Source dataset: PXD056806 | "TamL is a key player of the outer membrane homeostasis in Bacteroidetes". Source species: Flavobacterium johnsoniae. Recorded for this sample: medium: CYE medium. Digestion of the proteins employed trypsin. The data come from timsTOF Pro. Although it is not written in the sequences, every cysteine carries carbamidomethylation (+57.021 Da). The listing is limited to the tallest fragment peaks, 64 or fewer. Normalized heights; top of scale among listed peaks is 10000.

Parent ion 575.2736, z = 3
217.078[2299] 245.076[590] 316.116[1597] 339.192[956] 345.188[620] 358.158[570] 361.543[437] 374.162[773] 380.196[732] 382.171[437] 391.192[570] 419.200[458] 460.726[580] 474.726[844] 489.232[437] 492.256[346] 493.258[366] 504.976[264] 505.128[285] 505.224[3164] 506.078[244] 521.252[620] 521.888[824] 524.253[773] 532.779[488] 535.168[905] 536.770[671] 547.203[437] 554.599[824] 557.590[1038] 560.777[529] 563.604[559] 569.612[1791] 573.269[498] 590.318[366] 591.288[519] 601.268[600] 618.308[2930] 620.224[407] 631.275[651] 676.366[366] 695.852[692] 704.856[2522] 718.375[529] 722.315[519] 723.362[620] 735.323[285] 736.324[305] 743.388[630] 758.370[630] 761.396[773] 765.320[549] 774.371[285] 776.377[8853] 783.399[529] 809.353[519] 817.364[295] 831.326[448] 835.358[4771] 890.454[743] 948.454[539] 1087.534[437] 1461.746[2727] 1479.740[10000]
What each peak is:
mz,ion
1479.740,y14
776.377,y8
835.358,b7
505.224,y5
618.308,y6
704.856,y13++
316.116,b3
474.726,b8++
695.852,y13-H2O++
758.370,y8-H2O
601.268,b5-H2O
245.076,b2
358.158,int IDE
419.200,int FRD
1087.534,y11-H2O
Best match: DEAFRDTIGTIDEGGK
Match confidence: 90%
Formula: C72H114N20O29; Calculated monoisotopic mass: 1722.8061 Da; Explained intensity: 55%; Bond coverage: 6 of 15; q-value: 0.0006